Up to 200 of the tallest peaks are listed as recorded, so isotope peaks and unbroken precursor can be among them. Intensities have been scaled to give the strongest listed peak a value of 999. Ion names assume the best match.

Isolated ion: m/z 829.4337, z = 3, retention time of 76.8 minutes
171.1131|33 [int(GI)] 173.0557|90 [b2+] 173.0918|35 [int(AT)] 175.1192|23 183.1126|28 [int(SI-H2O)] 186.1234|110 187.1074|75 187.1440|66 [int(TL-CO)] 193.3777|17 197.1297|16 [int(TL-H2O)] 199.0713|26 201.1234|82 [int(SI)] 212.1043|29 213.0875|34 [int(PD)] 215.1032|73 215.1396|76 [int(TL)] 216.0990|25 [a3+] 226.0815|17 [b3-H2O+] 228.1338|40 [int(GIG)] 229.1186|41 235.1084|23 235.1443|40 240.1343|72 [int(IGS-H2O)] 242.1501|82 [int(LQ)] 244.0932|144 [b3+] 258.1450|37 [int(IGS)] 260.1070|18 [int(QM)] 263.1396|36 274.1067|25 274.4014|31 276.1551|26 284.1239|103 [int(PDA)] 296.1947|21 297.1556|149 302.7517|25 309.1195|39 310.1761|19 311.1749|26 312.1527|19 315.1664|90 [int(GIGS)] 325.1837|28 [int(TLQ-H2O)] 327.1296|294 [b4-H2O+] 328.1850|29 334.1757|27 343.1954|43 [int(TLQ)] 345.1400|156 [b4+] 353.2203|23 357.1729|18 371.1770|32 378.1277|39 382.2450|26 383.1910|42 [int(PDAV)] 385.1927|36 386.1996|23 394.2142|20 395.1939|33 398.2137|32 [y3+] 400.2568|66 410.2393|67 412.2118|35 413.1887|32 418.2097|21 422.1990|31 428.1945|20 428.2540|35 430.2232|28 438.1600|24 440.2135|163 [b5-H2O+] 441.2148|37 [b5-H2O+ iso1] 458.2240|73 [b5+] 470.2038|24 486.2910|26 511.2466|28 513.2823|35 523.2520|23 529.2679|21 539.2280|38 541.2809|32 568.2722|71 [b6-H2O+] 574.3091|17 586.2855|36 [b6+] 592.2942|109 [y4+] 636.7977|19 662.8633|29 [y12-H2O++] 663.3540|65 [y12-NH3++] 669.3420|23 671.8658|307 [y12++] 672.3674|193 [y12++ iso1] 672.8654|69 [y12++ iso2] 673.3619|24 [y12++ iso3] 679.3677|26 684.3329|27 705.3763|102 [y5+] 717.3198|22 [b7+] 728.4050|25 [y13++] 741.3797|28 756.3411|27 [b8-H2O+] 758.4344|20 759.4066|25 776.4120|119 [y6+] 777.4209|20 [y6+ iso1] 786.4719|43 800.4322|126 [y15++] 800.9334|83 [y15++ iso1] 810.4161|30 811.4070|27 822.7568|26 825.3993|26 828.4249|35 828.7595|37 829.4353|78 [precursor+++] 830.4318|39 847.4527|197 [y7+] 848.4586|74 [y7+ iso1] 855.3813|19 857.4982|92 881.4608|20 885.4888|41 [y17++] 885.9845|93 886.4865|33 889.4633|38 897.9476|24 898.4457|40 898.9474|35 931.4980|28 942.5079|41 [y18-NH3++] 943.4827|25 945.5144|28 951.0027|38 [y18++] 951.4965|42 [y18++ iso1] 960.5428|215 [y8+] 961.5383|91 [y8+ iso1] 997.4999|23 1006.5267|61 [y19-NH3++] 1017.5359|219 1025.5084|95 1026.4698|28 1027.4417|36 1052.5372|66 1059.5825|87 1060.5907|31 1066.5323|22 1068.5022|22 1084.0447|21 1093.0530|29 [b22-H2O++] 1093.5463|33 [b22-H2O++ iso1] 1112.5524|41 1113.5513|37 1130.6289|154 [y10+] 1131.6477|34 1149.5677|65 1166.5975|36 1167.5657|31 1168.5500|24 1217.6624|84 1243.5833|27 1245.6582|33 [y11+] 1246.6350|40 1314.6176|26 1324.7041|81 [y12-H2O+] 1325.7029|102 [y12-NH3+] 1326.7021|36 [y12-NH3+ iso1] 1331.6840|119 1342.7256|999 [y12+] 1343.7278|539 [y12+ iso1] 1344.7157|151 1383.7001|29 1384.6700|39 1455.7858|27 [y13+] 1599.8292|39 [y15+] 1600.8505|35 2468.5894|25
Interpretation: DGATLQMGIGSIPDAVLAALH(+57.02)NHK (confidence 0.70); or DGATLQMGIGSIPDAVLAALHNHK(+57.02) (confidence 0.10); or DGATLQMGIGSIPDAVLAALHNH(+57.02)K (confidence 0.05)
The site of the modification is ambiguous.
Protein: GM14349p (anon-WO0153538.36, Q9VAC1) | Neutral mass: 2485.279 Da

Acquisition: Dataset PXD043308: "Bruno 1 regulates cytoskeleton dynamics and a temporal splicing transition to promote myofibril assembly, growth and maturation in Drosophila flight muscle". The sample is from Drosophila melanogaster. Digestion enzyme: trypsin. Instrument = Q Exactive HF; fragmentation = HCD.